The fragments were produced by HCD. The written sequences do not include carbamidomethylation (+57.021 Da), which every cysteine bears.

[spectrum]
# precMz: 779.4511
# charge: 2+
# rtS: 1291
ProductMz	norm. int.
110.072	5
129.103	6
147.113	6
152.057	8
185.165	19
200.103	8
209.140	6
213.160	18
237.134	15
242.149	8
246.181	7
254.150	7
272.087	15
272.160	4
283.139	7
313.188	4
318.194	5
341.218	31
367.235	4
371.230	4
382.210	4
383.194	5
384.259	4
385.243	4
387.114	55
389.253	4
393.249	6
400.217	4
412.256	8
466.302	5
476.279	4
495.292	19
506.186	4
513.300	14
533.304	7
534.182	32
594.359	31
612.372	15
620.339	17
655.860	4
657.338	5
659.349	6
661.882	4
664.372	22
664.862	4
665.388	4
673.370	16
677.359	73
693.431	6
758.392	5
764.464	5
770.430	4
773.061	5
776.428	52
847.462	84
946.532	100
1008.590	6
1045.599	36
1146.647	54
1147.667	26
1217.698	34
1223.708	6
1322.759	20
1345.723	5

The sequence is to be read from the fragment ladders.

Precursor m/z 779.4511, charge 2+, neutral mass 1556.888 Da.

y series, reading in from the C-terminus, initial value water plus a proton (19.018):
y? 389.253: +370.235 = a stretch of undetermined residues
y? 476.279: +87.026 = S
y? 533.304: +57.025 = G
y? 620.339: +87.035 = S
y? 677.359: +57.020 = G
y? 776.428: +99.069 = V
y? 847.462: +71.034 = A
y? 946.532: +99.070 = V
y? 1045.599: +99.067 = V
y? 1146.647: +101.048 = T
y? 1217.698: +71.051 = A
The last y ion falls 340.20 short of MH+, which corresponds to a stretch of undetermined residues

b ladder as read from the N-terminus, with a proton (1.007) as the base:
b2 213.160: +212.153 = possibly L/I + V (order not shown)
b3 341.218: +128.058 = Q
b4 412.256: +71.038 = A
b5 513.300: +101.044 = T
b6 612.372: +99.072 = V

That gives <212.153>QATVVAVGSGS<370.235>; these steps do not settle the rest.

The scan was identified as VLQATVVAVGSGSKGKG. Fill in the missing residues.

The gap of 212.153 is VL, calculated 212.152.
The gap of 370.235 is KGKG, calculated 370.233.
Whole peptide: calculated 1556.889 Da, measured 1556.888.

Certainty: very strong
Peak identities: 389.25 is y4 | 476.28 is y5 | 533.30 is y6 | 620.34 is y7 | 677.36 is y8 | 776.43 is y9 | 847.46 is y10 | 946.53 is y11 | 1045.60 is y12 | 1146.65 is y13 | 1217.70 is y14 | 673.37 is y15^2 | 213.16 is b2 | 341.22 is b3 | 412.26 is b4 | 513.30 is b5 | 612.37 is b6 | 659.35 is y8-18 | 664.37 is y15-18^2 | 664.86 is y15-17^2 | 495.29 is b5-18 | 594.36 is b6-18 | 693.43 is b7-18 | 764.46 is b8-18 | 185.17 is a2 | 384.26 is a4 | 200.10 is internal-QA | 242.15 is internal-LQ | 254.15 is internal-ATV-18 | 272.16 is internal-ATV | 313.19 is internal-LQA | 371.23 is internal-ATVV | 400.22 is internal-QATV